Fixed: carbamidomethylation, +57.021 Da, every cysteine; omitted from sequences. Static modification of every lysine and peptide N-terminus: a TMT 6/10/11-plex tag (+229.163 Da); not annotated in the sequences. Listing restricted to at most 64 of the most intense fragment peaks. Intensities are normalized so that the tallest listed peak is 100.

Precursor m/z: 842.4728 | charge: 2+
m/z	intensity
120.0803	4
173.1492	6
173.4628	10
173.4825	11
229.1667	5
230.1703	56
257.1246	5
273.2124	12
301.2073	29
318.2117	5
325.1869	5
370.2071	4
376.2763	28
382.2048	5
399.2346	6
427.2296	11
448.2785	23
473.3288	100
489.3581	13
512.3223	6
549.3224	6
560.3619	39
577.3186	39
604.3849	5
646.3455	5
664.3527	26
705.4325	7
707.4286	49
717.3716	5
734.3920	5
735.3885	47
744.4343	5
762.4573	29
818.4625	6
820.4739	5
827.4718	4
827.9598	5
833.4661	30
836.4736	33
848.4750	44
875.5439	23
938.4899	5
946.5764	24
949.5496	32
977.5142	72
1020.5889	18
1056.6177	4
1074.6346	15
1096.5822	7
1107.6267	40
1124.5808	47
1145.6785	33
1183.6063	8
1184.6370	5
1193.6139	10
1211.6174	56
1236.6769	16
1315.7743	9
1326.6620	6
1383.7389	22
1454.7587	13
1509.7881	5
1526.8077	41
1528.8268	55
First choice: AFESALEFSPK
How sure: 0.99
Close rivals: none
Modified residues: only the fixed ones
Calculated mass: 1682.9285 Da
Mass error: +1.5 ppm
Matched intensity: 69%
Bonds covered: 10 of 10
Peak identities: F immonium 120.0803; intact tag 230.1703; a1 273.2124; b1 301.2073; y1 376.2763; b2 448.2785; y2 473.3288; a3 549.3224; y3 560.3619; b3 577.3186; b4-H2O 646.3455; b4 664.3527; y4 707.4286; b5-H2O 717.3716; b5 735.3885; y5-H2O 818.4625; a6 820.4739; prec-H2O^2 833.4661; y5 836.4736; b6 848.4750; y6 949.5496; b7 977.5142; y7 1020.5889; a8 1096.5822; y8 1107.6267; b8 1124.5808; b9-H2O 1193.6139; b9 1211.6174; y9 1236.6769; y10 1383.7389

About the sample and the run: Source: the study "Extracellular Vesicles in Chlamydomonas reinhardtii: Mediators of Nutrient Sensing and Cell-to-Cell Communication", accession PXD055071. The sample was prepared from Chlamydomonas reinhardtii. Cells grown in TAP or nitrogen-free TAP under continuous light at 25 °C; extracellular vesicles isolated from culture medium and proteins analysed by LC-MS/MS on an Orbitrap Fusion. Conditions of this sample: material: extracellular vesicles from culture medium. Protease: trypsin. The fragmentation method was HCD, and the measurements were made on Orbitrap Fusion.